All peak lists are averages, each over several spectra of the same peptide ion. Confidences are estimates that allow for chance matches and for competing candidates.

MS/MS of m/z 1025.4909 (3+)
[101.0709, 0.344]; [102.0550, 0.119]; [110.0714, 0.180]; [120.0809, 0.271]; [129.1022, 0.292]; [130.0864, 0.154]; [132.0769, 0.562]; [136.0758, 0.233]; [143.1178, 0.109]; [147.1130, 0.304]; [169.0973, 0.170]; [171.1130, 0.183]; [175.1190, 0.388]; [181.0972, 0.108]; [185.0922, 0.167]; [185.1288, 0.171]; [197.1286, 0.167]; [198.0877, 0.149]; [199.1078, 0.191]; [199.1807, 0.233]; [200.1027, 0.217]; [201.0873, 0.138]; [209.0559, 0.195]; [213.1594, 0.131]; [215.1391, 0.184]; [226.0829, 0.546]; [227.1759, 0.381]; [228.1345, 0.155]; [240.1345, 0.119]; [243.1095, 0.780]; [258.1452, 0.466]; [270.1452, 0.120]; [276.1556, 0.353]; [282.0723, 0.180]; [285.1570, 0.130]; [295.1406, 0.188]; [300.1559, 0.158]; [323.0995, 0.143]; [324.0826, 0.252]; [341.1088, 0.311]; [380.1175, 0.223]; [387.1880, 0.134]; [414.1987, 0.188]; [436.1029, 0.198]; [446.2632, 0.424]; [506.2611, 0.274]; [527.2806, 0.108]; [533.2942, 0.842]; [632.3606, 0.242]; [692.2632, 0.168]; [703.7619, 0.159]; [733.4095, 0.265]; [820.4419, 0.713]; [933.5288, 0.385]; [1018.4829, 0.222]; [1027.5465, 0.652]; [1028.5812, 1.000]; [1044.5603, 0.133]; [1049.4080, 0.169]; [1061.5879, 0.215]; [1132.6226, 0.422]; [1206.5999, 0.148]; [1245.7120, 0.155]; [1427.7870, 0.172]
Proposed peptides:
- NQDPTNPM(ox)ENNELTSQLAQISTVSGIEK [high]
Modified residues: oxidation on M8 | Chemical formula: C126H208N36O51S | Calculated mass: 3073.4510 Da | Share of listed intensity explained: 45% | Protein match: Basal-body rod modification protein FlgD (flgD, P75936) | Residues: 45-72 | Protein's organism: Escherichia coli
Peak labels: 147.11 y1, 276.16 y2, 446.26 y4, 533.29 y5, 632.36 y6, 733.41 y7, 820.44 y8, 933.53 y9, 1061.59 y10, 1132.62 y11, 1245.71 y12, 243.11 b2, 129.10 y1-H2O, 130.09 y1-NH3, 258.15 y2-H2O, 1044.56 y10-NH3, 226.08 b2-NH3, 341.11 b3-NH3, 300.16 int(GIE), 387.19 int(SGIE), 101.07 imm. Q, 102.06 imm. E

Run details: Sample source (organism): Escherichia coli. Fragmentation mode: HCD.